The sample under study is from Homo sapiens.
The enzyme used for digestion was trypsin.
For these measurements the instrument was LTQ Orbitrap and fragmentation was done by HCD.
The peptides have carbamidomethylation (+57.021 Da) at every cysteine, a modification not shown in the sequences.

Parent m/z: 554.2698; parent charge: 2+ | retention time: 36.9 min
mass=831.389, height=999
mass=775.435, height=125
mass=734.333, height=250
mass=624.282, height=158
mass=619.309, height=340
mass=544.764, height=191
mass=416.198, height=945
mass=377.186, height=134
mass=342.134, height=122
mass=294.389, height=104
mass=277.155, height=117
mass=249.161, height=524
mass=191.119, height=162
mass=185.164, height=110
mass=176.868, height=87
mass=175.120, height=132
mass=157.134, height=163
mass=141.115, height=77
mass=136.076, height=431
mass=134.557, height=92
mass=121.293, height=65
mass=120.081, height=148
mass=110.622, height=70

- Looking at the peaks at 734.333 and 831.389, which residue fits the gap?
  The difference is 97.056, which corresponds to proline (P), residue mass 97.053.

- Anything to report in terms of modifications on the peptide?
  No, none to report.

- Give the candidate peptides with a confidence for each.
  YLPDELSDR [confident, 99%]

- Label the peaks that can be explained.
  - 136.076: imm Y
- 175.120: y(1)
- 249.161: a(2)
- 277.155: b(2)
- 342.134: int. PDE
- 416.198: y(7) 2+
- 619.309: y(5)
- 734.333: y(6)
- 831.389: y(7)